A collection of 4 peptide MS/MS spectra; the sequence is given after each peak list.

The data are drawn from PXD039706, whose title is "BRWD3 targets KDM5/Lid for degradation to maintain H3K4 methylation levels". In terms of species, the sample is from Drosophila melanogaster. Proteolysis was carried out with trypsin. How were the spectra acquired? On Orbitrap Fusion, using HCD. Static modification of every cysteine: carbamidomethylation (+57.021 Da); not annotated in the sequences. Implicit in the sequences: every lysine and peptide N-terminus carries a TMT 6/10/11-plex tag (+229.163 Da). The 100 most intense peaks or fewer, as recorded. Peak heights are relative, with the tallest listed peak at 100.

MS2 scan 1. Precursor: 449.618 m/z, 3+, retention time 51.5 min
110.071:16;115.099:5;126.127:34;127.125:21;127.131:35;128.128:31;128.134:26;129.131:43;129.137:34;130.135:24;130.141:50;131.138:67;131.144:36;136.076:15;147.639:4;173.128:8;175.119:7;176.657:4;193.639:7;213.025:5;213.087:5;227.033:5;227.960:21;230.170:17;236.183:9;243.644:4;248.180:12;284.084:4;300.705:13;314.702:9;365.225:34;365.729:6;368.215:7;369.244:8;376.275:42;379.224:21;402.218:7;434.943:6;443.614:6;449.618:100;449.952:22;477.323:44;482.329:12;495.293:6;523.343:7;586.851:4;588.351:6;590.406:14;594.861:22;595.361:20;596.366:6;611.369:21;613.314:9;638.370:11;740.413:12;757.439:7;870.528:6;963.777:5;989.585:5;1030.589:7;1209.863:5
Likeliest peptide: RLEELTK (very strong)
What each peak is:
| m/z | ion |
|---|---|
| 126.127 | reporter |
| 127.125 | reporter |
| 127.131 | reporter |
| 128.128 | reporter |
| 128.134 | reporter |
| 129.131 | reporter |
| 129.137 | reporter |
| 130.135 | reporter |
| 130.141 | reporter |
| 131.138 | reporter |
| 131.144 | reporter |
| 193.639 | b1²⁺ |
| 230.170 | intact tag |
| 314.702 | b3²⁺ |
| 376.275 | y1 |
| 379.224 | b4²⁺ |
| 443.614 | precursor-H2O³⁺ |
| 449.618 | precursor³⁺ |
| 449.952 | precursor³⁺ iso1 |
| 477.323 | y2 |
| 482.329 | b2-NH3 |
| 590.406 | y3 |
| 611.369 | b3-NH3 |
| 740.413 | b4-NH3 |
| 757.439 | b4 |
| 870.528 | b5 |

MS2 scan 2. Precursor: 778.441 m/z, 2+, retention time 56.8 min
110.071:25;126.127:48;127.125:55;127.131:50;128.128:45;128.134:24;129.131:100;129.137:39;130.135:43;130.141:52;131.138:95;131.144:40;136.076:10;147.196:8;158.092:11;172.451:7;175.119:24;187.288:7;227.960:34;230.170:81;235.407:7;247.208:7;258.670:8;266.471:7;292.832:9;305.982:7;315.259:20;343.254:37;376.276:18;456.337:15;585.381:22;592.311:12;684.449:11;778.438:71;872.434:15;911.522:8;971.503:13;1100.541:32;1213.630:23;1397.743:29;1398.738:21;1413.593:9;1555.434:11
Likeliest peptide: LIEVGNNGVAAGGR (strong)
What each peak is:
| m/z | ion |
|---|---|
| 126.127 | reporter |
| 127.125 | reporter |
| 127.131 | reporter |
| 128.128 | reporter |
| 128.134 | reporter |
| 129.131 | reporter |
| 129.137 | reporter |
| 130.135 | reporter |
| 130.141 | reporter |
| 131.138 | reporter |
| 131.144 | reporter |
| 158.092 | y1-NH3 |
| 175.119 | y1 |
| 230.170 | intact tag |
| 315.259 | a1 |
| 343.254 | b1 |
| 456.337 | b2 |
| 585.381 | b3 |
| 684.449 | b4 |
| 778.438 | precursor²⁺ |
| 872.434 | y10 |
| 971.503 | y11 |
| 1100.541 | y12 |
| 1213.630 | y13 |

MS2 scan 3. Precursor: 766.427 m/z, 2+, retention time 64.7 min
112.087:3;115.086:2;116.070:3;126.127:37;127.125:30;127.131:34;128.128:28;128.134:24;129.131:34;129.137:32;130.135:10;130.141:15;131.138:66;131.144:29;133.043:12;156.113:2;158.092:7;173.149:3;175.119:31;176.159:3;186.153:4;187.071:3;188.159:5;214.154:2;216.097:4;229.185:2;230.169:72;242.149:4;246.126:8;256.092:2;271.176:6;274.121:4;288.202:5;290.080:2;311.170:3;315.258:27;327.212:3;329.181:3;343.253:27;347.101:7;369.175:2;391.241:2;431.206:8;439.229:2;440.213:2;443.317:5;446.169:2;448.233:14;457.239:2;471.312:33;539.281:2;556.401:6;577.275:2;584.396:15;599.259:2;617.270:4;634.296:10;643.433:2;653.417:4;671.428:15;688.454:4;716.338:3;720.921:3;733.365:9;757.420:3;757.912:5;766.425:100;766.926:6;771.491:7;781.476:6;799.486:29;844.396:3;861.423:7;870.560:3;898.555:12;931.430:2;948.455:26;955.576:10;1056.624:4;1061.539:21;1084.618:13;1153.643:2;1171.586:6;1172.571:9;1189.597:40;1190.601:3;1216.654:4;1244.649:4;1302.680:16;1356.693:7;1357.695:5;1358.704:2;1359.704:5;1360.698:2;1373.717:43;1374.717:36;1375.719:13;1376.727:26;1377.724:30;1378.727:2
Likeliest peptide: IQLSQVGECLR (very strong)
What each peak is:
| m/z | ion |
|---|---|
| 112.087 | Imm-R-NH3 |
| 126.127 | reporter |
| 127.125 | reporter |
| 127.131 | reporter |
| 128.128 | reporter |
| 128.134 | reporter |
| 129.131 | reporter |
| 129.137 | reporter |
| 130.135 | reporter |
| 130.141 | reporter |
| 131.138 | reporter |
| 131.144 | reporter |
| 133.043 | Imm-C(cam) |
| 158.092 | y1-NH3 |
| 175.119 | y1 |
| 187.071 | GE internal |
| 214.154 | QL-CO internal |
| 216.097 | SQ internal |
| 230.169 | intact tag |
| 242.149 | QL internal |
| 246.126 | CL-CO internal |
| 271.176 | y2-NH3 |
| 274.121 | CL internal |
| 288.202 | y2 |
| 290.080 | EC internal |
| 311.170 | QLS-H2O internal |
| 315.258 | a1 |
| 329.181 | QLS internal |
| 343.253 | b1 |
| 347.101 | GEC internal |
| 431.206 | y3-NH3 |
| 443.317 | a2 |
| 446.169 | VGEC internal |
| 448.233 | y3 |
| 457.239 | QLSQ internal |
| 471.312 | b2 |
| 556.401 | a3 |
| 577.275 | y4 |
| 584.396 | b3 |
| 617.270 | y5-NH3 |
| 634.296 | y5 |
| 643.433 | a4 |
| 653.417 | b4-H2O |
| 671.428 | b4 |
| 716.338 | y6-NH3 |
| 733.365 | y6 |
| 757.420 | precursor-H2O²⁺ |
| 757.912 | precursor-NH3²⁺ |
| 766.425 | precursor²⁺ |
| 766.926 | precursor²⁺ iso1 |
| 771.491 | a5 |
| 781.476 | b5-H2O |
| 799.486 | b5 |
| 844.396 | y7-NH3 |
| 861.423 | y7 |
| 870.560 | a6 |
| 898.555 | b6 |
| 931.430 | y8-NH3 |
| 948.455 | y8 |
| 955.576 | b7 |
| 1056.624 | a8 |
| 1061.539 | y9 |
| 1084.618 | b8 |
| 1171.586 | y10-H2O |
| 1172.571 | y10-NH3 |
| 1189.597 | y10 |
| 1190.601 | y10 iso1 |
| 1216.654 | a9 |
| 1244.649 | b9 |

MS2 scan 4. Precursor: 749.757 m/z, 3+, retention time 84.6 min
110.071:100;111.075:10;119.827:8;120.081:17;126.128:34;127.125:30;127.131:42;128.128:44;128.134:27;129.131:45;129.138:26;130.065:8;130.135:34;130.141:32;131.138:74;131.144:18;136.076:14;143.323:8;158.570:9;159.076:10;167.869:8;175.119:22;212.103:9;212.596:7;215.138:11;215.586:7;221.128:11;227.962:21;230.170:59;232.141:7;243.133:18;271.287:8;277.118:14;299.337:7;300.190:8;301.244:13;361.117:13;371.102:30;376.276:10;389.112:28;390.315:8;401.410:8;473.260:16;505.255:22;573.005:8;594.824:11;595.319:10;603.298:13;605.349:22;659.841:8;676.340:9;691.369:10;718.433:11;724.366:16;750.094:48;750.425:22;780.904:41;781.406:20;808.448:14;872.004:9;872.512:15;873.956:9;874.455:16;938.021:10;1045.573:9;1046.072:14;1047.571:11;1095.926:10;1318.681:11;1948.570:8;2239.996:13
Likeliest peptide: VFEIILDKNPDMAAGR (strong)
What each peak is:
| m/z | ion |
|---|---|
| 120.081 | Imm-F |
| 126.128 | reporter |
| 127.125 | reporter |
| 127.131 | reporter |
| 128.128 | reporter |
| 128.134 | reporter |
| 129.131 | reporter |
| 129.138 | reporter |
| 130.135 | reporter |
| 130.141 | reporter |
| 131.138 | reporter |
| 131.144 | reporter |
| 175.119 | y1 |
| 230.170 | intact tag |
| 232.141 | y2 |
| 301.244 | a1 |
| 505.255 | y5 |
| 594.824 | y9²⁺ |
| 605.349 | b3 |
| 718.433 | b4 |
| 872.004 | b11²⁺ |
| 872.512 | b11²⁺ iso1 |